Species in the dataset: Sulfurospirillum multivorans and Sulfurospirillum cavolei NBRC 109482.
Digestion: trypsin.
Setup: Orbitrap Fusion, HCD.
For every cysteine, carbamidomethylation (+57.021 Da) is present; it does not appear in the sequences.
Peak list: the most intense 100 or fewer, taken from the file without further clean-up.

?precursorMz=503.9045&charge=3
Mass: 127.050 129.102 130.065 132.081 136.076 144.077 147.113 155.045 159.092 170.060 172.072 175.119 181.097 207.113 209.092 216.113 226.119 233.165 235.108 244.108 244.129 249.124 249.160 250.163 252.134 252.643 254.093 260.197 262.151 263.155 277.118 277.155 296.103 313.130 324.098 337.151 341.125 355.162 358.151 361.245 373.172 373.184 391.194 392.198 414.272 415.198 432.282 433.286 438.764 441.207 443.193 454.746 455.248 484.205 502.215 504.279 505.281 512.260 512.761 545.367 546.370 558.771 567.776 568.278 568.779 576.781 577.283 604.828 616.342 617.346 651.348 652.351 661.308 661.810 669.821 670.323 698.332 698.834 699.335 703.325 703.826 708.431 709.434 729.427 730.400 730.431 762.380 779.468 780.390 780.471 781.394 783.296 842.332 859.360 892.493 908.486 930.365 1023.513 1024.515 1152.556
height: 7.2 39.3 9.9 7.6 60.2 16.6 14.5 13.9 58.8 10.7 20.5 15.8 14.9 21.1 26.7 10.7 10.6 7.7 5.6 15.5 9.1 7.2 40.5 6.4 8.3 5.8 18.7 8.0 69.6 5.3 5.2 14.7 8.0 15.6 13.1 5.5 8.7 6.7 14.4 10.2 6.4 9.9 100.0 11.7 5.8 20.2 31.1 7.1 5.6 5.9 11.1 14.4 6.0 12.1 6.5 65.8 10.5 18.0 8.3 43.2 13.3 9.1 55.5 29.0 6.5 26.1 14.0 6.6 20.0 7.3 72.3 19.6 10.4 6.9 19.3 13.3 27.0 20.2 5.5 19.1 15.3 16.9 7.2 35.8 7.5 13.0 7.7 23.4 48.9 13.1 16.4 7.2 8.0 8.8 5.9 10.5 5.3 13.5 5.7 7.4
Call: NGWEDKEFIESR (confidence 0.99)
Formula: C66H96N18O23
Calculated monoisotopic mass: 1508.6896 Da
Share of listed intensity explained: 53%
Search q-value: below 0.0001
From protein: Formate dehydrogenase, catalytic subunit alpha FdhA (fdhA3, A0AA86AQU3)
Order not shown by the fragments: none
Interpreted peaks: 144.077 is a2, 155.045 is b2-NH3, 159.092 is imm(W), 172.072 is b2, 175.119 is y1, 216.113 is int(GW-CO), 244.108 is int(GW), 244.129 is y4-NH3++, 249.124 is int(EF-CO), 252.643 is y4++, 262.151 is y2, 263.155 is y2 13C, 277.118 is int(EF), 341.125 is b3-NH3, 355.162 is int(EDK-H2O), 358.151 is b3, 373.172 is int(EDK), 373.184 is y3-H2O, 391.194 is y3, 392.198 is y3 13C, 454.746 is y7++, 455.248 is y7++ 13C, 502.215 is int(EDKE), 512.260 is y8++, 512.761 is y8++ 13C, 567.776 is y9-H2O++, 568.278 is y9-H2O++ 13C, 568.779 is y9-H2O++ 13C2, 576.781 is y9++, 577.283 is y9++ 13C, 651.348 is y5, 652.351 is y5 13C, 661.308 is y10-NH3++, 661.810 is y10-NH3++ 13C, 669.821 is y10++, 670.323 is y10++ 13C, 698.332 is y11++, 698.834 is y11++ 13C, 699.335 is y11++ 13C2, 762.380 is y6-H2O, 780.390 is y6, 781.394 is y6 13C, 842.332 is b7-NH3, 859.360 is b7, 908.486 is y7, 1023.513 is y8, 1024.515 is y8 13C, 1152.556 is y9